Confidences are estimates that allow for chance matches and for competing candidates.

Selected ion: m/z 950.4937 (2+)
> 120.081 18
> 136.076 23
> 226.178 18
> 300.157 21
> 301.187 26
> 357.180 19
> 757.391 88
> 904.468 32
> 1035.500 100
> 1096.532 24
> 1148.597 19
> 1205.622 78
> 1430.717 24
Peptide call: ALDLGPQGIMFPMIDGPK
Confidence: 90%
Next best: none close
Error: +5.0 ppm
Intensity explained: 83%
From protein: HpcH/HpaI aldolase/citrate lyase domain-containing protein (A0A3Q7HLB9)
Neutral mass: 1898.973 Da
Fragment assignments:
mz,ion
301.187,y3
757.391,y7
904.468,y8
1035.500,y9
1148.597,y10
1205.622,y11
1430.717,y13
300.157,b3
120.081,imm F

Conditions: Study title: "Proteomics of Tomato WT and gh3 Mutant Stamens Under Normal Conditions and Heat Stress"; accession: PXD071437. Sample from Solanum lycopersicum. Experimental condition: strain: Micro-Tom; material: stamens from 10 mm floral buds. Proteins were proteolysed with trypsin. Source instrument: Q Exactive.